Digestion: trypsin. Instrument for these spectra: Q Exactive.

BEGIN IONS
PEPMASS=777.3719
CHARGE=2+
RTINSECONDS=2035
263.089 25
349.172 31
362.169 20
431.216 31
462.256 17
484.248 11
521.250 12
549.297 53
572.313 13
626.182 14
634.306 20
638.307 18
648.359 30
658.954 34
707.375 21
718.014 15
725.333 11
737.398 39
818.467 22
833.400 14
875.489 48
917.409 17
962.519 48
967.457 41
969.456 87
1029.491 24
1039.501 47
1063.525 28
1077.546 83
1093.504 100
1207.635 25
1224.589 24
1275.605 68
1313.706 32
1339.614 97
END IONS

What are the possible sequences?
1) TLDM[Oxidation]DSGGIVSLSDK, very strong

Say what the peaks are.
349.172 y(3); 462.256 y(4); 549.297 y(5); 648.359 y(6); 818.467 y(8); 875.489 y(9); 962.519 y(10); 1077.546 y(11); 1224.589 y(12); 1275.605 y(13)-CH4SO; 1339.614 y(13)

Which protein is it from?
Nuclear-pore anchor (NUA, A4GSN8), residues 927 to 941; number of other genes with the same peptide: 2.

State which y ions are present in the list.
y3, y4, y5, y6, y8, y9, y10, y11, y12 and y13.

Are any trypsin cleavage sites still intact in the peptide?
The peptide contains none.